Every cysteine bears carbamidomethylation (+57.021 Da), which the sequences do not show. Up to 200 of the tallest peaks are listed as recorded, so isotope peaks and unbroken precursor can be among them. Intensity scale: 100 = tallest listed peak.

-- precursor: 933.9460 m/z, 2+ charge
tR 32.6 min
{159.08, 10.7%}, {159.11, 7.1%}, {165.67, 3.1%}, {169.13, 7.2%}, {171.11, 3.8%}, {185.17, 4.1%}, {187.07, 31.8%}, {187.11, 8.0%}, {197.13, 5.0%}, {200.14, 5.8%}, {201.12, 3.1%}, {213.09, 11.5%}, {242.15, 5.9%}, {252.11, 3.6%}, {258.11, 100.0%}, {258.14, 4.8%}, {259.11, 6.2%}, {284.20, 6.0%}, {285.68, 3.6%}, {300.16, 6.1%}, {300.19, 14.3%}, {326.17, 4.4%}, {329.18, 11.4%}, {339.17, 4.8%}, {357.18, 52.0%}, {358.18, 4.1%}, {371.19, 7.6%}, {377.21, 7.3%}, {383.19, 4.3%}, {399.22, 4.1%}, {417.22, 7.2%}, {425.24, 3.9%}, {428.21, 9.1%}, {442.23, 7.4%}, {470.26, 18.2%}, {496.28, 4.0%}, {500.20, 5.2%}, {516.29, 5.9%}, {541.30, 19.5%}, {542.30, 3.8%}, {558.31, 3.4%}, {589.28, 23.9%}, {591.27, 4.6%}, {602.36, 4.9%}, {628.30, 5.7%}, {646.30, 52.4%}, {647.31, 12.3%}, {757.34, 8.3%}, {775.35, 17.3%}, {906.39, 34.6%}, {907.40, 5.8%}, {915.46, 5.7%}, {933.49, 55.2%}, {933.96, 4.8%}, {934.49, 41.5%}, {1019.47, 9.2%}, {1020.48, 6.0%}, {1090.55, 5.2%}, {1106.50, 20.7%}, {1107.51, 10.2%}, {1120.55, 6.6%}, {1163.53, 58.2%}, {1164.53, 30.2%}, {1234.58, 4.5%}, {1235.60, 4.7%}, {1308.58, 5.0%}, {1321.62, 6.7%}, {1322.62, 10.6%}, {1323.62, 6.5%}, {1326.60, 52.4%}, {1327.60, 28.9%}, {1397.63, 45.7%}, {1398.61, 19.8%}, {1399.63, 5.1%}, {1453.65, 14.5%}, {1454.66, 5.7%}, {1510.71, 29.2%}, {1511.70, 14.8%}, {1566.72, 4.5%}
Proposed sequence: DAAVLAYGSIMEGPDTEK
ID confidence: 99%
Other candidates: n/a
Mods: none; Theoretical neutral mass: 1865.8717 Da; Precursor error: +3.1 ppm; Backbone bonds with an ion: 13 of 17; Neutral mass: 1865.877 Da; Stretches of unproven order: D1-A2, P14-D15, T16-K18
Ions assigned: y3 +TEK 377.21 | y5 +PD 589.28 | y6 +G 646.30 | y7 +E 775.35 | y8 +M 906.39 | y9 +I 1019.47 | y10 +S 1106.50 | y11 +G 1163.53 | y12 +Y 1326.60 | y13 +A 1397.63 | y14 +L 1510.71 | b2 +DA 187.07 | b3 +A 258.11 | b4 +V 357.18 | b5 +L 470.26 | y2-H2O 258.14 | y6-H2O 628.30 | y7-H2O 757.34 | y12-H2O 1308.58 | b4-H2O 339.17 | a2 159.08 | a4 329.18 | internal AV 171.11 | internal SI 201.12 | internal PD 213.09 | internal AAV 242.15 | internal AVL 284.20 | b4 iso1 358.18 | y6 iso1 647.31 | y8 iso1 907.40 | y9 iso1 1020.48 | y10 iso1 1107.51 | y11 iso1 1164.53 | y12 iso1 1327.60 | y14 iso1 1511.70

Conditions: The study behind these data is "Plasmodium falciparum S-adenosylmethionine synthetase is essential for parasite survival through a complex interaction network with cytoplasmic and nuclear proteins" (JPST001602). Sample details: organism: Plasmodium falciparum; strain: NF54; extract: streptavidin pull-down of biotinylated proteins; method: nanoLC-MS/MS Orbitrap Exploris 480 DDA positive mode. Digestion protease: trypsin. Fragmentation was done with HCD.